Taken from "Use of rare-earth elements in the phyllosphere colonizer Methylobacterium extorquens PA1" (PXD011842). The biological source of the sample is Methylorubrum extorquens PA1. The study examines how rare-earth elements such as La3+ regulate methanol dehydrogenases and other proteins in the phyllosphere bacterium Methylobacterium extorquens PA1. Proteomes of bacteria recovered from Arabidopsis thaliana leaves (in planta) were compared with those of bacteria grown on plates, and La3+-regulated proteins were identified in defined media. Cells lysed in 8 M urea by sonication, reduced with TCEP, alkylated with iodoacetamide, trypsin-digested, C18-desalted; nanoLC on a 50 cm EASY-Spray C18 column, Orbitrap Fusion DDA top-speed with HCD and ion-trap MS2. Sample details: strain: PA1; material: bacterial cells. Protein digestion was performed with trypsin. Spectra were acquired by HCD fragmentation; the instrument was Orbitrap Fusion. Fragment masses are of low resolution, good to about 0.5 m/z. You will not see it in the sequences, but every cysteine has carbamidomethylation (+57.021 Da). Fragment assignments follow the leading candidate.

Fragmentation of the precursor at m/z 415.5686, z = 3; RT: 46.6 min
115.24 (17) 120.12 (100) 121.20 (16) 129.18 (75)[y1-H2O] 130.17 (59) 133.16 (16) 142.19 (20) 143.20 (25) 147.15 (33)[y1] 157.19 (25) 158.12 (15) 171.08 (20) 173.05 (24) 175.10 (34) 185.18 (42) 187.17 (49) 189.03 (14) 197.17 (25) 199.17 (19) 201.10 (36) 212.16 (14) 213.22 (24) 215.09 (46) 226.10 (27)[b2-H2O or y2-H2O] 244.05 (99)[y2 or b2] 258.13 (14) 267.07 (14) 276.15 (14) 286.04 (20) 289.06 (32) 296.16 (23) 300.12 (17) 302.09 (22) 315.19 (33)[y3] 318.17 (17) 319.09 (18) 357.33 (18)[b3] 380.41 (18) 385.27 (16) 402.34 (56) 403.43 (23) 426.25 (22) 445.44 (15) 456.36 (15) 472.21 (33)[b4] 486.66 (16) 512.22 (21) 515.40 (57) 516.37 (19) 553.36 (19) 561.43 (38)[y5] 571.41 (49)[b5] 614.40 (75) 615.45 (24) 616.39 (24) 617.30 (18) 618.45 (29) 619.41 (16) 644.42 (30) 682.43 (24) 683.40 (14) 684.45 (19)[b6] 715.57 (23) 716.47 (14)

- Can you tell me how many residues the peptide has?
  Residue count: 11.

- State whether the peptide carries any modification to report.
  Yes, list oxidation on M7.

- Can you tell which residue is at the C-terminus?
  Lysine, symbol K.

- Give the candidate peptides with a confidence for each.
  KDLDVLM(+15.99)VAPK - good, 95%

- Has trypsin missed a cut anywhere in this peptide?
  The enzyme failed to cut after K1, giving a count of 1.

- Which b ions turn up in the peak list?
  b3, b4, b5 and b6.

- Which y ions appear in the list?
  y1, y3 and y5.